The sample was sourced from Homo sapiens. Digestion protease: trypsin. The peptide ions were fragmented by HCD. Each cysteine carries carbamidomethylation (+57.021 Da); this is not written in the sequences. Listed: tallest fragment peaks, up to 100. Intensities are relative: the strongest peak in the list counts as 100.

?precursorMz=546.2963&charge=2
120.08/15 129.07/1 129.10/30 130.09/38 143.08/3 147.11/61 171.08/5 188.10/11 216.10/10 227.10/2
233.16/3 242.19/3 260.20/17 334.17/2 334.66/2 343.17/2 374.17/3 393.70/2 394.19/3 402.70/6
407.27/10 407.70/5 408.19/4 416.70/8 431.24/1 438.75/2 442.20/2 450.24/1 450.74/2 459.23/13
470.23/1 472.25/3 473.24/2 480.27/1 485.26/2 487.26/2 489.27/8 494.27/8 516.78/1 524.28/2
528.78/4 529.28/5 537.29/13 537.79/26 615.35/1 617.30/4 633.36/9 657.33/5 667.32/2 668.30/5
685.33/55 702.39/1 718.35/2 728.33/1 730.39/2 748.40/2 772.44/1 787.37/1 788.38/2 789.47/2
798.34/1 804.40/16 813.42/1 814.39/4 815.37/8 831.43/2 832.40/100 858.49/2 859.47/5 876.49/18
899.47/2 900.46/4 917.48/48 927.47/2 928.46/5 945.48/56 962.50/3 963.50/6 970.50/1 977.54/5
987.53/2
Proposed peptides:
1. NTSRPEFIK 99%
Mods: none
Formula: C48H78N14O15
Precursor error: +0.9 ppm
Matched intensity: 87%
Protein match: Ceramide kinase-like protein (CERKL, Q49MI3)
Observed mass: 1090.578 Da
Fragment matches: {"imm(F)": 120.08, "y1-H2O": 129.10, "y1-NH3": 130.09, "y1": 147.11, "a2": 188.10, "b2": 216.10, "y2-H2O": 242.19, "y2": 260.20, "b6-NH3^2": 334.66, "b6^2": 343.17, "int. PEF": 374.17, "y3": 407.27, "b7-H2O^2": 407.70, "b7-NH3^2": 408.19, "b7^2": 416.70, "a4": 431.24, "y7^2": 438.75, "b4-NH3": 442.20, "b4": 459.23, "int. SRPE": 470.23, "b8^2": 473.24, "y8-H2O^2": 480.27, "int. PEFI": 487.26, "y8^2": 489.27, "prec-H2O^2": 537.29, "prec-NH3^2": 537.79, "y5-H2O": 615.35, "y5": 633.36, "a6": 657.33, "b6-H2O": 667.32, "b6-NH3": 668.30, "b6": 685.33, "y6-NH3": 772.44, "a7": 804.40, "b7-H2O": 814.39, "b7-NH3": 815.37, "b7": 832.40, "y7-H2O": 858.49, "y7-NH3": 859.47, "y7": 876.49, "a8": 917.48, "b8-H2O": 927.47, "b8-NH3": 928.46, "b8": 945.48, "y8": 977.54}